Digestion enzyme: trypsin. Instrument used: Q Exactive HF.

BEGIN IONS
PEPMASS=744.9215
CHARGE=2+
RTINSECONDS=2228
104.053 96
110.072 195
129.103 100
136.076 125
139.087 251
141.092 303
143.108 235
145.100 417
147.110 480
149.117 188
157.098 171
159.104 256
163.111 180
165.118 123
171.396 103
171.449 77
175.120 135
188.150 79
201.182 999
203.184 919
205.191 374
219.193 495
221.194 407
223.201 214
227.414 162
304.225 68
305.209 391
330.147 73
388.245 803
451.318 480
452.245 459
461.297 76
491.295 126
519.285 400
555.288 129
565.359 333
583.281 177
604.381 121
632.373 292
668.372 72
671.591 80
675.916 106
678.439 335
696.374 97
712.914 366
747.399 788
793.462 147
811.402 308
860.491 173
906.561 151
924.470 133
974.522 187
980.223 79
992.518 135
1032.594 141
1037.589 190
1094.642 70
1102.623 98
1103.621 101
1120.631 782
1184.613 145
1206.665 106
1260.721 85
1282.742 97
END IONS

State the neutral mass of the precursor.
Neutral mass: 1487.828 Da; formula: (m/z − 1.00728) × 2.

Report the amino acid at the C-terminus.
It is lysine (K).

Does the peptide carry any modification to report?
Yes: an iTRAQ 8-plex tag on the N-terminus, oxidation on M1 and an iTRAQ 8-plex tag on K7.

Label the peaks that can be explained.
451.32 -> y1, 565.36 -> y2, 678.44 -> y3, 793.46 -> y4, 906.56 -> y5, 1037.59 -> y6, 452.25 -> b1, 583.28 -> b2, 696.37 -> b3, 811.40 -> b4, 924.47 -> b5, 519.29 -> b2-CH4SO, 632.37 -> b3-CH4SO, 747.40 -> b4-CH4SO, 974.52 -> b6-CH4SO, 555.29 -> a2, 668.37 -> a3, 712.91 -> parent-CH4SO++, 104.05 -> immonium M, 305.21 -> whole tag

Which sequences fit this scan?
(+304.21)-M(+15.99)MLDLNK(+304.21)
Match probability: 0.99

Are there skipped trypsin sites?
None.